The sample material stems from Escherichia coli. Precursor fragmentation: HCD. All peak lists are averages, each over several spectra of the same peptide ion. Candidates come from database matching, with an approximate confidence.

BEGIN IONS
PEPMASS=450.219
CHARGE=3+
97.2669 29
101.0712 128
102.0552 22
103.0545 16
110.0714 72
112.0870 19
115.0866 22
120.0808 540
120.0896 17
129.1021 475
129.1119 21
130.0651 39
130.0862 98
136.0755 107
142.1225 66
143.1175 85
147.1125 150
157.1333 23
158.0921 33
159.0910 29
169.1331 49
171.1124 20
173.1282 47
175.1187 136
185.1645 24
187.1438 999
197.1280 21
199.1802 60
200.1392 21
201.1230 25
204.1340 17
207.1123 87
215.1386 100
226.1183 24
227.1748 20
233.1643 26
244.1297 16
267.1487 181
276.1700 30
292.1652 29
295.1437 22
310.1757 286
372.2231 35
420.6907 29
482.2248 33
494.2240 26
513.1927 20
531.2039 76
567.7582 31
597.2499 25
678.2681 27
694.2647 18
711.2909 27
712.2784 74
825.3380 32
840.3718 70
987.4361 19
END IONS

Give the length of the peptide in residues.
Residue count: 11.

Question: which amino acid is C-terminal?
Lysine, symbol K.

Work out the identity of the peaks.
147.11 [y1], 310.18 [y2], 482.22 [y4], 597.25 [y5], 712.28 [y6], 840.37 [y7], 420.69 [y7^2+], 987.44 [y8], 494.22 [y8^2+], 567.76 [y9^2+], 215.14 [b2], 129.10 [y1-H2O], 130.09 [y1-NH3], 292.17 [y2-H2O], 694.26 [y6-H2O], 197.13 [b2-H2O], 187.14 [a2], 244.13 [int KD], 267.15 [int FF-CO], 276.17 [int FK], 295.14 [int FF], 120.08 [imm. F], 136.08 [imm. Y]

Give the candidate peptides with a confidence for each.
TIFFKDDGN(deam)YK, 99%

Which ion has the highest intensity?
m/z 187.1438 is due to a2, that is, the first 2 residues (TI), charge 1+, minus CO.

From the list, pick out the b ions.
b2.

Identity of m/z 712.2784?
m/z 712.2784 corresponds to y6, i.e. the last 6 residues (DDGNYK), charge 1+.